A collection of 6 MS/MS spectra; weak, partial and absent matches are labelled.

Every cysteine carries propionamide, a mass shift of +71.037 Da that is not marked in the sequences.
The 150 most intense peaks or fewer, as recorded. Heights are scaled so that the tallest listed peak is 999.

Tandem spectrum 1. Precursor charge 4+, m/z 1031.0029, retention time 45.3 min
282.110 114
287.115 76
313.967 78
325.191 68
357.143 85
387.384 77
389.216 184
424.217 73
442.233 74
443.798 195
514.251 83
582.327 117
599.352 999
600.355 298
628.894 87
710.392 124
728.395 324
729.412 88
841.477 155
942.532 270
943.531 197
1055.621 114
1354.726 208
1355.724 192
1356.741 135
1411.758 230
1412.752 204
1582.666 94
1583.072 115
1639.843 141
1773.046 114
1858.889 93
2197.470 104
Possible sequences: {"(+42.01)-M(+15.99)EDGKPVWAPHPTDGFQM(+15.99)GNIVDIGPDSLTIEPLNQK": "fairly confident, 90%"}
Ion assignments: 599.352 y5, 728.395 y6, 600.355 y5+i, 942.532 y8, 1411.758 y13, 1354.726 y12, 1412.752 y13+i, 943.531 y8+i, 1355.724 y12+i, 389.216 y3, 841.477 y7, 1639.843 y15, 710.392 y6-H2O, 582.327 y5-NH3, 1055.621 y9, 357.143 internal GPDS, 514.251 internal PDSLT, 442.233 internal NIVD

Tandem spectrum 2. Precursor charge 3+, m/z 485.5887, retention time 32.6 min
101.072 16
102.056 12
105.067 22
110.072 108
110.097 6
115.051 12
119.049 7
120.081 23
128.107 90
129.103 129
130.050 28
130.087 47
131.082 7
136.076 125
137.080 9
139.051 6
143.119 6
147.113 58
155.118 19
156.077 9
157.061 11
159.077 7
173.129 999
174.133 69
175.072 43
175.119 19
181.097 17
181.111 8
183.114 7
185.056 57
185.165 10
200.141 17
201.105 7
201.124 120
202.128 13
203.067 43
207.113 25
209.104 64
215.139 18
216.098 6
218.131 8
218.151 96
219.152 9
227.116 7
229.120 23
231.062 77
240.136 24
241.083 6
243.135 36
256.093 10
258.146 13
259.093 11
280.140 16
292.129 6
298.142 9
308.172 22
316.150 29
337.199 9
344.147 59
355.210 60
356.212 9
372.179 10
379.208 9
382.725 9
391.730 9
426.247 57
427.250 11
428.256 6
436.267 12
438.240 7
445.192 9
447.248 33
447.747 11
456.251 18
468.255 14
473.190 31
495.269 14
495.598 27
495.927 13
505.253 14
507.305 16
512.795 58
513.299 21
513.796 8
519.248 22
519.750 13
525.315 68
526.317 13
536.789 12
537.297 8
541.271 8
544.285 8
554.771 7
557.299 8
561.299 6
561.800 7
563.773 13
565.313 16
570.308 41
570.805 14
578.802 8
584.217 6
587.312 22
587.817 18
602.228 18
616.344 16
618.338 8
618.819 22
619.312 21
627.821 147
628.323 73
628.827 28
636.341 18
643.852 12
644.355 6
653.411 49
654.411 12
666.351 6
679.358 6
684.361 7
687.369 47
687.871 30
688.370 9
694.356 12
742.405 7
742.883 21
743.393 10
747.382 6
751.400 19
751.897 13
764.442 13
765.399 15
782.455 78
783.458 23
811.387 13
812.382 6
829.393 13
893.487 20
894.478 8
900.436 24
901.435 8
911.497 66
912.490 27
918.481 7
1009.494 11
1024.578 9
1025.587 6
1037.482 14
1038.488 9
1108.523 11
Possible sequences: {"SIDDLEEKVAHAK": "confident, 99%"}
Ion assignments: 173.129 a2, 627.821 y11²⁺, 129.103 y1-H2O, 201.124 b2, 110.072 immonium H, 218.151 y2, 782.455 y7, 231.062 internal DD, 628.323 y11²⁺+i, 174.133 a2+i, 525.315 y5, 911.497 y8, 209.104 internal AH, 355.210 y3, 344.147 internal IDD, 147.113 y1, 512.795 y9²⁺, 426.247 y4, 653.411 y6, 130.087 y1-NH3, 203.067 internal DD-CO, 570.308 y10²⁺, 243.135 internal LE, 447.248 y8-H2O²⁺, 473.190 internal DDLE, 316.150 b3, 628.827 y11²⁺+2i, 240.136 internal EK-H2O, 783.458 y7+i, 229.120 internal ID, 618.819 y11-H2O²⁺, 308.172 internal VAH, 619.312 b11²⁺, 513.299 y9²⁺+i, 893.487 y8-H2O, 215.139 internal LE-CO, 456.251 y8²⁺, 200.141 y2-H2O, 280.140 internal AHA, 570.805 y10²⁺+i, 526.317 y5+i, 764.442 y7-H2O, 202.128 b2+i, 258.146 internal EK, 654.411 y6+i, 436.267 internal KVAH, 102.056 immonium E, 427.250 y4+i, 259.093 internal EE, 447.747 y8-H2O²⁺+i, 372.179 internal LEE, 382.725 y7-H2O²⁺, 298.142 b3-H2O, 1024.578 y9, 356.212 y3+i, 379.208 internal VAHA, 219.152 y2+i, 337.199 y3-H2O, 391.730 y7²⁺, 894.478 y8-NH3, 181.111 internal AH-CO, 513.796 y9²⁺+2i, 561.800 y10-NH3²⁺, 684.361 y12²⁺, 183.114 b2-H2O, 1025.587 y9+i, 561.299 y10-H2O²⁺, 241.083 internal EE-H2O, 428.256 y4+2i

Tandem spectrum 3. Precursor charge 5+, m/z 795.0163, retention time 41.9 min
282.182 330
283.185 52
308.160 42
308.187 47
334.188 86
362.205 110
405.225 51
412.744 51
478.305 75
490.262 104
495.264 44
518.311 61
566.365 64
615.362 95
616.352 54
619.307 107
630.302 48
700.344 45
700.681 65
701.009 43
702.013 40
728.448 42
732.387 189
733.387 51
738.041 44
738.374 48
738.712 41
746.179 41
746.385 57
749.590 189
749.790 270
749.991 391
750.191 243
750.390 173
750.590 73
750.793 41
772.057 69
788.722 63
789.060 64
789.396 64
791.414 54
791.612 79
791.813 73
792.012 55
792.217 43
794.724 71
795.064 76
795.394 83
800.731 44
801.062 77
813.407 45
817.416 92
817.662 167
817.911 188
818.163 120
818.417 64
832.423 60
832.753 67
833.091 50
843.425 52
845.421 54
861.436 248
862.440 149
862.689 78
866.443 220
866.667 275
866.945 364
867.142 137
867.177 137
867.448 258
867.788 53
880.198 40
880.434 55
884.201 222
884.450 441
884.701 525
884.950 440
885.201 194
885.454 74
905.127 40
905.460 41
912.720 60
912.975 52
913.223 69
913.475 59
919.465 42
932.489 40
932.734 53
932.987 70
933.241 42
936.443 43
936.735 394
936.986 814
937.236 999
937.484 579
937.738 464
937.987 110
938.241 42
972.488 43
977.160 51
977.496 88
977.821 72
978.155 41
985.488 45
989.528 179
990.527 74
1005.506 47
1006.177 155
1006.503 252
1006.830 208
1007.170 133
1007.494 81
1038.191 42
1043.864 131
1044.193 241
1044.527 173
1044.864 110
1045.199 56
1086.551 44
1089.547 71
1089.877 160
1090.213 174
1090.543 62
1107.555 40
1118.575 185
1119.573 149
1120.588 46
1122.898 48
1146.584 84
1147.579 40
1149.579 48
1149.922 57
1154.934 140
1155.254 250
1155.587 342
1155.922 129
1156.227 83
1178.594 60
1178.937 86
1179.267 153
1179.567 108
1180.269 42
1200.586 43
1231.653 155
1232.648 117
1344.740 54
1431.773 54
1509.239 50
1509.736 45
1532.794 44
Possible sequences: {"QVPIAPVHLSSEDGGDRLSTHELTSLLEKELEQSQK": "confident, 99%"}
Ion assignments: 749.991 y34⁵⁺+2i, 282.182 internal PIA, 749.790 y34⁵⁺+i, 1006.503 y27³⁺+i, 861.436 y7, 750.191 y34⁵⁺+3i, 1044.193 y28³⁺+i, 1006.830 y27³⁺+2i, 732.387 y6, 749.590 y34⁵⁺, 1118.575 y9, 989.528 y8, 1090.213 y29³⁺+2i, 1044.527 y28³⁺+2i, 1089.877 y29³⁺+i, 1006.177 y27³⁺, 1231.653 y10, 1179.267 y32³⁺+2i, 862.440 y7+i, 1119.573 y9+i, 1154.934 y31³⁺, 1007.170 y27³⁺+3i, 1043.864 y28³⁺, 1232.648 y10+i, 362.205 y3, 1044.864 y28³⁺+3i, 619.307 y5, 490.262 y4, 615.362 internal PIAPVH, 977.496 y26³⁺+i, 334.188 internal PVH, 1178.937 y32³⁺+i, 791.612 parent-NH3⁵⁺, 478.305 internal PIAPV, 990.527 y8+i, 791.813 parent-NH3⁵⁺+i, 1089.547 y29³⁺, 1090.543 y29³⁺+3i, 1178.594 y32³⁺, 792.012 parent-NH3⁵⁺+2i, 1344.740 y11, 1431.773 y12, 791.414 parent-H2O⁵⁺, 283.185 internal PIA+i, 843.425 y7-H2O, 412.744 b8-H2O²⁺, 977.160 y26³⁺, 405.225 internal APVH, 733.387 y6+i, 495.264 y8²⁺, 972.488 y8-NH3, 792.217 parent-NH3⁵⁺+3i, 308.160 b3-NH3, 905.460 y24³⁺+i, 905.127 y24³⁺

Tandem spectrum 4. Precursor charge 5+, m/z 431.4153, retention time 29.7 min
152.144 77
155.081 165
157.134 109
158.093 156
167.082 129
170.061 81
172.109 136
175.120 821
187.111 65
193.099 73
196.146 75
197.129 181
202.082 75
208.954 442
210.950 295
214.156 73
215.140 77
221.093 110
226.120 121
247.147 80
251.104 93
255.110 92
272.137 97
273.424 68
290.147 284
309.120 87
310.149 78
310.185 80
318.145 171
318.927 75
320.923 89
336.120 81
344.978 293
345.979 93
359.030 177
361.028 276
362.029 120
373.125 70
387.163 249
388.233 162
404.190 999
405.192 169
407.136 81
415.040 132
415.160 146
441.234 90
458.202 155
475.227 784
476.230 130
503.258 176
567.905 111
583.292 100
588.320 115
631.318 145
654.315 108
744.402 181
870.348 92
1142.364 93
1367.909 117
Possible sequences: {"YGDYNKEIHKPGYLANDR": "fairly confident, 90%"}
Ion assignments: 404.190 y3, 175.120 y1, 475.227 y4, 290.147 y2, 387.163 y3-NH3, 318.145 internal PGY, 405.192 y3+i, 155.081 internal PG, 158.093 y1-NH3, 458.202 y4-NH3, 476.230 y4+i, 221.093 b2, 272.137 y2-H2O, 336.120 b3, 193.099 a2

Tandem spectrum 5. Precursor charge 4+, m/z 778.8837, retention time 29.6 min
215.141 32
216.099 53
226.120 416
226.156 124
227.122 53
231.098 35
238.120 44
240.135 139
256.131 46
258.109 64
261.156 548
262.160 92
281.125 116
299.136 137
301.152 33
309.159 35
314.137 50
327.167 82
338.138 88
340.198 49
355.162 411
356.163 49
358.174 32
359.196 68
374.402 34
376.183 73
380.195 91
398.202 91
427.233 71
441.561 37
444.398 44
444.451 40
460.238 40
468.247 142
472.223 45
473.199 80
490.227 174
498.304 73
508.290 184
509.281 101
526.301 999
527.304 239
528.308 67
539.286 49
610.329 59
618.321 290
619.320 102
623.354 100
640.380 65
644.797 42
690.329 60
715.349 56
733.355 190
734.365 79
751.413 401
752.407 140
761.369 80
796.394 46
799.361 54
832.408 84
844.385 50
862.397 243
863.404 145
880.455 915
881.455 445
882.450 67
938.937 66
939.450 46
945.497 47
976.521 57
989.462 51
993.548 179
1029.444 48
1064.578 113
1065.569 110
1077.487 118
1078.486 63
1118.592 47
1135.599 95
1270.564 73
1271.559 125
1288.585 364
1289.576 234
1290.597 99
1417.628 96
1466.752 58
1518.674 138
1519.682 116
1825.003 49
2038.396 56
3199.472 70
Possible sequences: {"KPNSVPQELAATTEKTEPNSQEDKNDGGK": "confident, 99%"}
Ion assignments: 526.301 b5, 880.455 b8, 261.156 y3, 881.455 b8+i, 226.120 internal PQ, 355.162 internal PQE, 751.413 b7, 1288.585 y12, 618.321 y6, 862.397 y8, 527.304 b5+i, 733.355 y7, 508.290 b5-H2O, 993.548 b9, 490.227 y5, 863.404 y8+i, 468.247 internal PQEL, 1518.674 y14, 299.136 internal PNS, 1271.559 y12-NH3, 226.156 b2, 1077.487 y10, 1519.682 y14+i, 281.125 internal PNS-H2O, 1064.578 b10, 619.320 y6+i, 509.281 b5-NH3, 623.354 b6, 1417.628 y13, 262.160 y3+i, 832.408 b23³⁺, 473.199 y5-NH3, 734.365 y7+i, 498.304 a5, 376.183 y4, 1270.564 y12-H2O, 427.233 b4, 359.196 internal TEK, 528.308 b5+2i, 882.450 b8+2i, 938.937 y17²⁺, 258.109 internal QE, 1078.486 y10+i, 610.329 b12-NH3²⁺, 1466.752 b14, 976.521 b9-NH3, 715.349 y7-H2O, 216.099 internal SQ, 227.122 internal PQ+i, 989.462 y18²⁺, 844.385 y8-H2O, 539.286 internal PQELA, 356.163 internal PQE+i, 340.198 b3, 1118.592 b11-NH3, 472.223 y5-H2O, 644.797 y12²⁺, 231.098 internal TE, 301.152 y6-NH3²⁺, 358.174 y4-H2O

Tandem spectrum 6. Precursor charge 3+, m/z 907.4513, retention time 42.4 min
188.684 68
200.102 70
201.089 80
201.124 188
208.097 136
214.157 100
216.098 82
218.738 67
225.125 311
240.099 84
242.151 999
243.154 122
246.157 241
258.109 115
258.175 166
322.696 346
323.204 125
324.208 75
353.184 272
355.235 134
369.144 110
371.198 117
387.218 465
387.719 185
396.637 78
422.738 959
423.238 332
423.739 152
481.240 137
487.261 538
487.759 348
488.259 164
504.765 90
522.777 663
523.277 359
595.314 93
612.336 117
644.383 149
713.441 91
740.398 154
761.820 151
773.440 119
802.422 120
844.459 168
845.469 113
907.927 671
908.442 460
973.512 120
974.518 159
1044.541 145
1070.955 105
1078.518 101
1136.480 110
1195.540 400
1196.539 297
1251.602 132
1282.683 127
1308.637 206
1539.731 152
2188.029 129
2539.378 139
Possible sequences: {"DPTKFQHQGFGM(+15.99)LLMEEAERIAR": "tentative, 40%", "DPTKFQHQGFGMLLM(+15.99)EEAERIAR": "doubtful, 15%"}
Ion assignments (first sequence): 422.738 y7²⁺, 487.261 y8²⁺, 487.759 y8²⁺+i, 322.696 y5²⁺, 423.238 y7²⁺+i, 246.157 y2, 844.459 y7, 258.175 y4²⁺, 488.259 y8²⁺+2i, 423.739 y7²⁺+2i, 644.383 y5, 973.512 y8, 845.469 y7+i

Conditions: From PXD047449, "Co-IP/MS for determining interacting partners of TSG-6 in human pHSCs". Sample: Homo sapiens. Sample details: material: primary hepatic stellate cells; treatment: vehicle (PBS); time: 1 h; extract: anti-His tag co-immunoprecipitation. enzyme=trypsin. Instrument: Orbitrap Fusion, HCD.